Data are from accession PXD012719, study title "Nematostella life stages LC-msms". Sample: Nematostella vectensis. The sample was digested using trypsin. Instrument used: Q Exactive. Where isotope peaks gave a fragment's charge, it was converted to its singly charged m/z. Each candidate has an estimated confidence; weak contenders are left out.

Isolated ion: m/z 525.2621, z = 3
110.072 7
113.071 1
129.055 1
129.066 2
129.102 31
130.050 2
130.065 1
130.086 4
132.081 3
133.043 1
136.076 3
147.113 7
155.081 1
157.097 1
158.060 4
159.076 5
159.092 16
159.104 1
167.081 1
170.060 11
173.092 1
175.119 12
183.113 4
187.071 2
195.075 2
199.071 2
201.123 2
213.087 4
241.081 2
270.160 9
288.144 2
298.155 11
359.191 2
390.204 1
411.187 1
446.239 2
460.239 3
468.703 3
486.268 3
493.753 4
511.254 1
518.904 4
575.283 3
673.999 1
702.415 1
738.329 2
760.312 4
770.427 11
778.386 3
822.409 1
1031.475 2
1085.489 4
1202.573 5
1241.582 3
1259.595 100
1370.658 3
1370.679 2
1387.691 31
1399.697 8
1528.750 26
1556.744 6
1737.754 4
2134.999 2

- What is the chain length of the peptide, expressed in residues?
  13 residues long.

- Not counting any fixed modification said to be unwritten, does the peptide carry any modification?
  Modifications to report: none.

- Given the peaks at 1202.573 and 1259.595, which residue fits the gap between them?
  The two peaks differ by 57.022; this matches glycine (G), residue mass 57.021.

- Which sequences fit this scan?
  * WKGSETDRQPVDR, probability 99%

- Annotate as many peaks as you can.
  Imm-W = 159.092, y1 = 175.119, b2-NH3 = 298.155, y4 = 486.268, y8(2+) = 493.753, y6 = 770.427, y10 = 1202.573, y11-H2O = 1241.582, y11 = 1259.595, y12-NH3 = 1370.658, y12 = 1387.691

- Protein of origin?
  Uncharacterized protein (NEMVEDRAFT_v1g203767, A7RXV8), residues 26 to 38.

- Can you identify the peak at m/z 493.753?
  The signal at m/z 493.753 is annotated y8(2+): the last 8 residues (TDRQPVDR), charge 2+.

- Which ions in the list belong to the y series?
  y1, y4, y6, y8, y10, y11 and y12.